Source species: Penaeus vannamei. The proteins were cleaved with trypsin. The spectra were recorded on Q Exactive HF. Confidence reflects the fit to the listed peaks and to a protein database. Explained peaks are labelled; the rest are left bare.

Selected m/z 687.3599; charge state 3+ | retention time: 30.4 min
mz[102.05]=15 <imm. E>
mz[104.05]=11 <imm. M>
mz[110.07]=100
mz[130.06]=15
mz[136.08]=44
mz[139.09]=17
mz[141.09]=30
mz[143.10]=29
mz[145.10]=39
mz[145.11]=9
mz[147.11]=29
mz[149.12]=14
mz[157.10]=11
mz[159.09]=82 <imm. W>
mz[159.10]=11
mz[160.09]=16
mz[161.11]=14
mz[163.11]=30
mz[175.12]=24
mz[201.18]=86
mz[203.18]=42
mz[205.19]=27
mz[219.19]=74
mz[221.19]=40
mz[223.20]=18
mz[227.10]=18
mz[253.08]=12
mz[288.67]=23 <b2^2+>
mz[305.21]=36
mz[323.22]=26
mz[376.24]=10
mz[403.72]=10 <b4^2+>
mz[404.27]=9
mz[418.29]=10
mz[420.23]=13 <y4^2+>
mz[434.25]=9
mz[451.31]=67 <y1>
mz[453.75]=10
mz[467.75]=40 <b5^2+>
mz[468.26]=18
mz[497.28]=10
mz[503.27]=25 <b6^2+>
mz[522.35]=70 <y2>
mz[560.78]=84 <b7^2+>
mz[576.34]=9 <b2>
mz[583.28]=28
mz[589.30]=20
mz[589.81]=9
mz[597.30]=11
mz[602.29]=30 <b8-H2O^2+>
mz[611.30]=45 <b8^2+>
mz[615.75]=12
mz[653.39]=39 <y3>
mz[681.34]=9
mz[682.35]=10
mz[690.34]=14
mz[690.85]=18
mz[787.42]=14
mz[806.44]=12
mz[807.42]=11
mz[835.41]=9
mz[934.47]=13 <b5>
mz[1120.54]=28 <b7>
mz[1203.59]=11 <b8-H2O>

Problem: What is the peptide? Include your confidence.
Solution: {"[+304.2054]-RDTEQADTWMAK[+304.2054]": "very strong"}

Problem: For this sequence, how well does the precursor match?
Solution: Theoretical m/z = 687.3612, thus error = -1.9 ppm.

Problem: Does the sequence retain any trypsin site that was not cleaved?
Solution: Missed sites: 1, after R1.